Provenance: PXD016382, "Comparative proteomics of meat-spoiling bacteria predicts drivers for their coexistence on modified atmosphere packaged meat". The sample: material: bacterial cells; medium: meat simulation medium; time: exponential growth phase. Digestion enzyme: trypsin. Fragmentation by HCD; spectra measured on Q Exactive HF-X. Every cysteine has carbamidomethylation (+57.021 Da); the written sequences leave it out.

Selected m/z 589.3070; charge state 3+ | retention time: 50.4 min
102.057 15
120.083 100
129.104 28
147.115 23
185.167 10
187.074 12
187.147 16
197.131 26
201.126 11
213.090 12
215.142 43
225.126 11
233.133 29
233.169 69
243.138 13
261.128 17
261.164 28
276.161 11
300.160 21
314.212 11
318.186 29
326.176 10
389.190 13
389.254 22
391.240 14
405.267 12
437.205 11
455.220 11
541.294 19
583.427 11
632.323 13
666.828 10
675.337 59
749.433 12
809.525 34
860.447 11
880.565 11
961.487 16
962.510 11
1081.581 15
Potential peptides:
* FLGVPYQTLDHSNFK (confidence 0.90)
Chemical formula: C83H120N20O23; Error: +8.9 ppm; Explained intensity: 61%; Cleavages seen: 6 of 14; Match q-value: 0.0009; Precursor neutral mass: 1764.899 Da; Residues whose order the peaks leave open: F1-L2, P5-Q7, T8-D10, H11-F14
Marked peaks:
ion	m/z
y1	147.12
y5	632.32
y8	961.49
y11^2+	675.34
b2	261.16
b3	318.19
y1-H2O	129.10
y11-NH3^2+	666.83
a2	233.17
internal TL-CO	187.15
internal VP	197.13
internal TL	215.14
internal PY-CO	233.13
internal PY	261.13
internal PYQ	389.19
imm(F)	120.08